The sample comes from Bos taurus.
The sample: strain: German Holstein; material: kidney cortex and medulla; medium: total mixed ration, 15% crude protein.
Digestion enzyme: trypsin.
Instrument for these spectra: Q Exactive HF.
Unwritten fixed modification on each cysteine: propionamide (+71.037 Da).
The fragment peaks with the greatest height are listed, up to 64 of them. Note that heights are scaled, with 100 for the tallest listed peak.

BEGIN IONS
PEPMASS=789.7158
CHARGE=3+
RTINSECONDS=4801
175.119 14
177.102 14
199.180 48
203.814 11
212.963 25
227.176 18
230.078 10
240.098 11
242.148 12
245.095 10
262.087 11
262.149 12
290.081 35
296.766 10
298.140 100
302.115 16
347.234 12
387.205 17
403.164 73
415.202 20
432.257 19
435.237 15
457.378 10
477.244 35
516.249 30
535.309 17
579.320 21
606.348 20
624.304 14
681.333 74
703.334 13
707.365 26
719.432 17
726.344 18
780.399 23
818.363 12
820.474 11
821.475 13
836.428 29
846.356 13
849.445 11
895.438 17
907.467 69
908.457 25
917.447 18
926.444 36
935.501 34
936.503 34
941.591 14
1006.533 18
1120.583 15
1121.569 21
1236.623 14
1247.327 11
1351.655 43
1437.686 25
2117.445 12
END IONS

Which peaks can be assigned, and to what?
175.119 y1+, 262.149 y2+, 432.257 y4+, 579.320 y5+, 836.428 y7+, 907.467 y8+, 1006.533 y9+, 1120.583 y10+, 1437.686 y13+, 926.444 y17++, 290.081 b2+, 403.164 b3+, 516.249 b4+, 917.447 y17-H2O++, 262.087 a2+, 302.115 internal PM(ox)G, 415.202 internal IPM(ox)G

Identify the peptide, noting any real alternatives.
1. DCLIPM(ox)GITSENVAEQFGISR | 99%
Apparently also in the isolation window: LLDNWDTLASTLSK (2+, m/z 788.91): 227.176 b2+, 535.309 y5+, 606.348 y6+, 719.432 y7+, 820.474 y8+, 935.501 y9+